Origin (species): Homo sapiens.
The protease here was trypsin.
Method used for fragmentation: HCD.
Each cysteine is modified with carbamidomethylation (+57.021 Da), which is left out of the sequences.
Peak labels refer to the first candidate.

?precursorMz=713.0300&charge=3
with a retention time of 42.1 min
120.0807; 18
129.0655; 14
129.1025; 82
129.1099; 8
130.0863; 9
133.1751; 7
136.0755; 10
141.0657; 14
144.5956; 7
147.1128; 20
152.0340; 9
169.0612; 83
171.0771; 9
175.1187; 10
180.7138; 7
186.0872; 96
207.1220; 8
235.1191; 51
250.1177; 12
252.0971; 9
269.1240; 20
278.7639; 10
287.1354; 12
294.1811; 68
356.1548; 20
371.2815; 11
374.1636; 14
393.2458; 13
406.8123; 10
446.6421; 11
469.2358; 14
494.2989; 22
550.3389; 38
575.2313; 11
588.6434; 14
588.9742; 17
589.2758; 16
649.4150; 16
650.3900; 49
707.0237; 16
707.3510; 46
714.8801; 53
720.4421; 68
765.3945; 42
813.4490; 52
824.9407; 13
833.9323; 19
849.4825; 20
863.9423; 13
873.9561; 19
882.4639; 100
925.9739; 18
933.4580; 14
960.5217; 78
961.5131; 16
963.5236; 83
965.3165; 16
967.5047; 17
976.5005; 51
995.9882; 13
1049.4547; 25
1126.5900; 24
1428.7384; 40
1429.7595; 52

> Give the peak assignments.
* 120.0807 = F immonium
* 129.1025 = y1-H2O
* 130.0863 = y1-NH3
* 136.0755 = Y immonium
* 147.1128 = y1
* 169.0612 = b2-NH3
* 186.0872 = b2
* 207.1220 = int PH-CO
* 235.1191 = int PH
* 269.1240 = b3-H2O
* 287.1354 = b3
* 294.1811 = y2
* 356.1548 = b4-H2O
* 374.1636 = b4
* 393.2458 = y3
* 494.2989 = y4
* 589.2758 = b11 2+
* 650.3900 = y6
* 707.0237 = p-H2O 3+
* 707.3510 = p-NH3 3+
* 714.8801 = y12 2+
* 765.3945 = y13 2+
* 813.4490 = y7
* 824.9407 = y14-H2O 2+
* 833.9323 = y14 2+
* 873.9561 = y15-NH3 2+
* 882.4639 = y15 2+
* 925.9739 = y16 2+
* 960.5217 = y8
* 967.5047 = y17-H2O 2+
* 976.5005 = y17 2+
* 995.9882 = b18 2+
* 1049.4547 = b10
* 1428.7384 = y12

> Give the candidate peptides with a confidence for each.
GQTSPHTPNEKFYGVTVFK
Assignment confidence: 99%

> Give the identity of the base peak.
m/z 882.4639 is assigned as y15 2+, that is, the last 15 residues (PHTPNEKFYGVTVFK), charge 2+.